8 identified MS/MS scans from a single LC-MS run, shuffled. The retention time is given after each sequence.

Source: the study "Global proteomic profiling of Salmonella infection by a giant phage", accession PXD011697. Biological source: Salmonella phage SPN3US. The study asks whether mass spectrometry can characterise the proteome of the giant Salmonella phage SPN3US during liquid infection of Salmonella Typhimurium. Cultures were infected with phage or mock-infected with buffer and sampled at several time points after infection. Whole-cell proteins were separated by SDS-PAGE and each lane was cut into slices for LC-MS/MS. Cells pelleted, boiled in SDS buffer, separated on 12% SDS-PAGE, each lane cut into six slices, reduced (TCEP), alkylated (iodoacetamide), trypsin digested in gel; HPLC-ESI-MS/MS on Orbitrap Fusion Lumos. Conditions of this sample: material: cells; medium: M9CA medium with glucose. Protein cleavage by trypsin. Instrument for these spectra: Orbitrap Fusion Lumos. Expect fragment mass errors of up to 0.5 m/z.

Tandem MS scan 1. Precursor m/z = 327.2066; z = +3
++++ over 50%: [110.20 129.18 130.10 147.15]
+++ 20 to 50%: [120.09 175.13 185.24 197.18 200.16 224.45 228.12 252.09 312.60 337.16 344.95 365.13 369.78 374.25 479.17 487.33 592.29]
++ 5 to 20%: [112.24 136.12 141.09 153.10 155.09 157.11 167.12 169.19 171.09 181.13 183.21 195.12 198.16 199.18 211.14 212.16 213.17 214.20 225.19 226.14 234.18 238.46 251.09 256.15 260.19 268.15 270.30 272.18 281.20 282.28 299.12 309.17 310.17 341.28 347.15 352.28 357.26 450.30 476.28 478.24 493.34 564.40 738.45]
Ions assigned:
- y1 +K, 147.15
- y2 +I, 260.19
- y3 +N, 374.25
- y4 +L, 487.33
- y6²⁺ +GH, 341.28
- y6³⁺, 228.12
- y7 +G, 738.45
- y7²⁺, 369.78
- b3 +KLG, 299.12
- b5 +GH, 493.34
- y1-H2O, 129.18
- b2-NH3, 225.19
- b3-H2O, 281.20
- a2, 214.20
- immonium H, 110.20
Sequence: KLGGHLNIK (near certain)
Retention time: 40.7 min

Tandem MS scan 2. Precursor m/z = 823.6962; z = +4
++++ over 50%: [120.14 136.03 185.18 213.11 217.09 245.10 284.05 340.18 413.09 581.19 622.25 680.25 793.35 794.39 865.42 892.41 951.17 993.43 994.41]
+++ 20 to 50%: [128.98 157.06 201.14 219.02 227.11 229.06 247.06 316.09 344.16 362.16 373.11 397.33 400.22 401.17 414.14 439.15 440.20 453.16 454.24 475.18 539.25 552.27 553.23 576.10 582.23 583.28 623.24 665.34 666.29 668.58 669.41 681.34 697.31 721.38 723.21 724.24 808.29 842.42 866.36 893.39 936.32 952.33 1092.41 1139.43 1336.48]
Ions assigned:
- y3 +NTK, 362.16
- y4 +L, 475.18
- y5 +F, 622.25
- y6 +V, 721.38
- y7 +S, 808.29
- y8 +G, 865.42
- y9 +A, 936.32
- y10 +G, 993.43
- y11 +V, 1092.41
- y13 +PF, 1336.48
- b2 +VL, 213.11
- b4 +PE, 439.15
- b5 +L, 552.27
- b6 +L, 665.34
- b7 +Q, 793.35
- b8 +V, 892.41
- y1-H2O, 128.98
- immonium F, 120.14
- immonium Y, 136.03
- y8 M+1, 866.36
- b8 M+1, 893.39
- y10 M+1, 994.41
Sequence: VLPELLQVLPDAEYFVEPFVGAGSVFLNTK (near certain)
Retention time: 141.4 min

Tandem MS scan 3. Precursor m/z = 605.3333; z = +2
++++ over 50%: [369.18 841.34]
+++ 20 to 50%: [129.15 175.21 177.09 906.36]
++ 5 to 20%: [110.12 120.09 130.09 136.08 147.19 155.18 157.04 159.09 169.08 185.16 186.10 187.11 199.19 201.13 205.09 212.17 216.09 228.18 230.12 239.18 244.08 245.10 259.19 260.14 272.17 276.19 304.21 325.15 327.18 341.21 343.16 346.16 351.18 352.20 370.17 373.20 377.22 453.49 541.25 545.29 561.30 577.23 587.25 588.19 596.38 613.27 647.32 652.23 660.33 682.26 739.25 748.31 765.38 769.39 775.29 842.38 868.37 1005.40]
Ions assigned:
- y1 +R, 175.21
- y2 +P, 272.17
- y7, 841.34
- b5, 613.27
- y1-H2O, 157.04
- b2-NH3, 239.18
- b3-NH3, 352.20
- a2, 228.18
- a3, 341.21
- b3-H2O or y3-H2O, 351.18
- y3 or b3, 369.18
- prec-H2O²⁺, 596.38
- y7 M+1, 842.38
Sequence: VRIEDIDPPR (near certain)
Retention time: 42.1 min

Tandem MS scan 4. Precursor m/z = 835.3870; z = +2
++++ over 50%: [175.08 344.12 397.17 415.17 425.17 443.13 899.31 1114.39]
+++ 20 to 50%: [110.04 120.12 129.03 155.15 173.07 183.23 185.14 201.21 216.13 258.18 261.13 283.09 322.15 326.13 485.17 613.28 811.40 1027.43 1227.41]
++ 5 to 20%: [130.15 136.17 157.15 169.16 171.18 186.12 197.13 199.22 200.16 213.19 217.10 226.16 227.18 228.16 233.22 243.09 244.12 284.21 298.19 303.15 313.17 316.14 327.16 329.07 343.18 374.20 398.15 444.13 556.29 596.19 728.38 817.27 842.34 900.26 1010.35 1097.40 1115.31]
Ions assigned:
- y1 +R, 175.08
- y2 +F, 322.15
- y3 +Y, 485.17
- y4 +Q, 613.28
- y5 +D, 728.38
- y6 +N, 842.34
- y7 +G, 899.31
- y8 +Q, 1027.43
- y9 +S, 1114.39
- y10 +L, 1227.41
- b2 +[Gln->pyro-Glu]-QM, 243.09
- b3 +T, 344.12
- b4 +V, 443.13
- b5 +L, 556.29
- y1-H2O, 157.15
- y4-NH3, 596.19
- y8-NH3, 1010.35
- y9-NH3, 1097.40
- b3-H2O, 326.13
- b4-H2O, 425.17
- b8-NH3, 811.40
- a3, 316.14
- a4, 415.17
- immonium F, 120.12
- immonium Y, 136.17
- b4 M+1, 444.13
- y7 M+1, 900.26
- y9 M+1, 1115.31
Sequence: [Gln->pyro-Glu]-QMTVLSQGNDQYFR (near certain)
Retention time: 73.1 min

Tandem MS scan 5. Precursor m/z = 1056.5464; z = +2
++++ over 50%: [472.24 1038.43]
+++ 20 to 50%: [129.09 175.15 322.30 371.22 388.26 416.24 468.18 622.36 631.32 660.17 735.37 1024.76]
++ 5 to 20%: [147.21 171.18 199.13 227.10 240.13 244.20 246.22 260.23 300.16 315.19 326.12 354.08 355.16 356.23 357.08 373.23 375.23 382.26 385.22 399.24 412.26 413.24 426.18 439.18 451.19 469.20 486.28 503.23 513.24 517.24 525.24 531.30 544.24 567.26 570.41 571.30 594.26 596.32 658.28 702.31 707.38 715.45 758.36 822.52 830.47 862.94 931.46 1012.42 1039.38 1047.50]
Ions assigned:
- y1 +K, 147.21
- y2 +L, 260.23
- y3 +Q, 388.26
- y4 +E, 517.24
- y5 +N, 631.32
- y6 +A, 702.31
- y7 +Q, 830.47
- y8 +T, 931.46
- b3 +KLE, 371.22
- b5 +NH, 622.36
- b6 +L, 735.37
- y1-H2O, 129.09
- b4-NH3, 468.18
- a5, 594.26
- a6, 707.38
- prec-H2O²⁺, 1047.50
Sequence: KLENHLAEM[Oxidation]VTQANEQLK (near certain)
Retention time: 53.6 min

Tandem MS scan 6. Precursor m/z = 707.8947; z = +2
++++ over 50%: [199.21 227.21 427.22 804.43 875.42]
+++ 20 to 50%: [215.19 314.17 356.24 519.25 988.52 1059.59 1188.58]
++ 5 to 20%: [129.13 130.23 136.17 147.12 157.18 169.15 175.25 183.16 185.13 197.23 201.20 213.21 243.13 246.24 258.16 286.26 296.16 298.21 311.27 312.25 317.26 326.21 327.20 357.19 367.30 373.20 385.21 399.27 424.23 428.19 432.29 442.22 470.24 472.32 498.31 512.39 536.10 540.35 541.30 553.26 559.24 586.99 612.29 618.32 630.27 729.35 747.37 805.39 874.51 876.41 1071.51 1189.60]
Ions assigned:
- y1 +K, 147.12
- y2 +V, 246.24
- y3 +A, 317.26
- y4 +D, 432.29
- y5 +S, 519.25
- y6 +V, 618.32
- y7 +E, 747.37
- y8 +G, 804.43
- y9 +A, 875.42
- y10 +I, 988.52
- y11 +A, 1059.59
- y12 +E, 1188.58
- b2 +II, 227.21
- b3 +E, 356.24
- b4 +A, 427.22
- b5 +I, 540.35
- y1-H2O, 129.13
- y7-H2O, 729.35
- a2, 199.21
- a4, 399.27
- a5, 512.39
- b3 M+1, 357.19
- b4 M+1, 428.19
- y8 M+1, 805.39
- y9 M+1, 876.41
- y12 M+1, 1189.60
Sequence: IIEAIAGEVSDAVK (near certain)
Retention time: 72.5 min

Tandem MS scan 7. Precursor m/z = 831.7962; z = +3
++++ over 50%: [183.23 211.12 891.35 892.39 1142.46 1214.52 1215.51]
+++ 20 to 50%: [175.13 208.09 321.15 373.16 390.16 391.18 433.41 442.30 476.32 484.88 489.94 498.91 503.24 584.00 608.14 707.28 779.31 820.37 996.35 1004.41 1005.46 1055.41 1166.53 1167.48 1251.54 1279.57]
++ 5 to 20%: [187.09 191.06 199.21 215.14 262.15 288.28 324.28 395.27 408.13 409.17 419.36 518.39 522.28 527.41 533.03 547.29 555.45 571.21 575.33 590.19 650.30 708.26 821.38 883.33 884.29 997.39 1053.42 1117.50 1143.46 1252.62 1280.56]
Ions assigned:
- y1 +R, 175.13
- y4 +QML, 547.29
- y5 +C[Carbamidomethyl], 707.28
- y6 +L, 820.37
- y7 +A, 891.35
- y8 +I, 1004.41
- y9 +L, 1117.50
- y10 +P, 1214.52
- b5, 571.21
- b8 +PNT, 883.33
- b8²⁺, 442.30
- b9 +L, 996.35
- b9²⁺, 498.91
- b10²⁺ +I, 555.45
- b11 +G, 1166.53
- b11²⁺, 584.00
- b12 +L, 1279.57
- b6-H2O, 650.30
- a2, 215.14
- y5 M+1, 708.26
- y6 M+1, 821.38
- b8 M+1, 884.29
- b9 M+1, 997.39
- y8 M+1, 1005.46
- b11 M+1, 1167.48
- y10 M+1, 1215.51
- b12 M+1, 1280.56
Sequence: LEGRDPNTLIGLPLIALC[Carbamidomethyl]QMLR (near certain)
Retention time: 119.1 min

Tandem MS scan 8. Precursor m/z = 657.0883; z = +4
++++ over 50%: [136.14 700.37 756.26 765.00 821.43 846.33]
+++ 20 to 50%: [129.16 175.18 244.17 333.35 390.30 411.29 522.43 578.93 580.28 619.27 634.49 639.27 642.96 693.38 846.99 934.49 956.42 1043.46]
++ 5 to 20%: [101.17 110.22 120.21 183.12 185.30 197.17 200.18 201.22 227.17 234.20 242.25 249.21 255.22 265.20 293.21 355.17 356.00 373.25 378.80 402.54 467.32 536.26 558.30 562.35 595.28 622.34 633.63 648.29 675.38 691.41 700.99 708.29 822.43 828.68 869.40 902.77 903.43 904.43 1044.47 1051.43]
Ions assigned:
- y1 +R, 175.18
- y3 +SK, 390.30
- y5 +ND, 619.27
- y6 +H, 756.26
- y6²⁺, 378.80
- y7 +L, 869.40
- y8 +S, 956.42
- y9 +S, 1043.46
- y9²⁺, 522.43
- y10²⁺ +L, 578.93
- y11²⁺ +Q, 642.96
- y12²⁺ +D, 700.37
- y13²⁺ +E, 765.00
- y14²⁺ +Y, 846.33
- y15²⁺ +I, 903.43
- b2 +LL, 227.17
- b5 +HDT, 580.28
- b6 +L, 693.38
- b7 +Q, 821.43
- b7²⁺, 411.29
- b8 +I, 934.49
- y12-H2O²⁺, 691.41
- b5-H2O, 562.35
- b6-H2O, 675.38
- immonium Y, 136.14
- b7 M+1, 822.43
- y9 M+1, 1044.47
Sequence: LLHDTLQIYEDQLSSLHNDSKR (near certain)
Retention time: 71.8 min